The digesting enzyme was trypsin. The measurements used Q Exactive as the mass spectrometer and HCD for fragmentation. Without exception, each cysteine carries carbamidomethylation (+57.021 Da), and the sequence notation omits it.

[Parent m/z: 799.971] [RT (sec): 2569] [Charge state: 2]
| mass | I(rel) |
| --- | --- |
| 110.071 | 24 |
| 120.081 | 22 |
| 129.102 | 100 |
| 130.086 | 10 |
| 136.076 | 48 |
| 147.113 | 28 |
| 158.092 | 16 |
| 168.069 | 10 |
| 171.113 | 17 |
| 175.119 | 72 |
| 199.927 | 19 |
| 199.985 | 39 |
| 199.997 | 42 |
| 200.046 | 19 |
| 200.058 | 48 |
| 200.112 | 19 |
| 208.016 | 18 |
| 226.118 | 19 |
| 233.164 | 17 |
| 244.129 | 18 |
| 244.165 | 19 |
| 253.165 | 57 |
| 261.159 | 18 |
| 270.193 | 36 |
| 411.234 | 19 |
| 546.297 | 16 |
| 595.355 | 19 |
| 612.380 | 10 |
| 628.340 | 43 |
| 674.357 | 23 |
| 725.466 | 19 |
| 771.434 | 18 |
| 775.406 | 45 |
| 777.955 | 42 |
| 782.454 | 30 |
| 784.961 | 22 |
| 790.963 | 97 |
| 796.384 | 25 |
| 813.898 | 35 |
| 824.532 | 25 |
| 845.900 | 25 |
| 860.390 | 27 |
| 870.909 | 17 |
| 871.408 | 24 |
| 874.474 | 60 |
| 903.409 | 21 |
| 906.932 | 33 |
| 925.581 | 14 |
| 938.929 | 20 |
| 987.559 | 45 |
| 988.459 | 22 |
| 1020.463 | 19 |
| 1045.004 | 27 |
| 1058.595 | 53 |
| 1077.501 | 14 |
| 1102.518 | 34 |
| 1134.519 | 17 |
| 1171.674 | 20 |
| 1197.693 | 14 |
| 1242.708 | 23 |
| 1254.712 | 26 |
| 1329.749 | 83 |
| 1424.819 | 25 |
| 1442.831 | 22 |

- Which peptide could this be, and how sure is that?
  1. LRSALALVTGAGSGIGR | 99%

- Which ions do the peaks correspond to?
  175.119 = y(1), 546.297 = y(6), 674.357 = y(8), 775.406 = y(9), 874.474 = y(10), 987.559 = y(11), 1058.595 = y(12), 1171.674 = y(13), 1242.708 = y(14), 1329.749 = y(15), 270.193 = b(2), 612.380 = b(6), 725.466 = b(7), 824.532 = b(8), 925.581 = b(9), 1197.693 = b(13), 1254.712 = b(14), 1424.819 = b(16), 158.092 = y(1)-NH3, 253.165 = b(2)-NH3, 411.234 = b(4)-NH3, 595.355 = b(6)-NH3, 790.963 = precursor-H2O++, 171.113 = int(GI)

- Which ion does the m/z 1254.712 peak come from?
  The peak at m/z 1254.712 is assigned to b(14), which represents the first 14 residues (LRSALALVTGAGSG), charge 1+.

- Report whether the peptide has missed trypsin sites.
  The sequence shows 1: after R2.

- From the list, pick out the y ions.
  y1, y6, y8, y9, y10, y11, y12, y13, y14 and y15.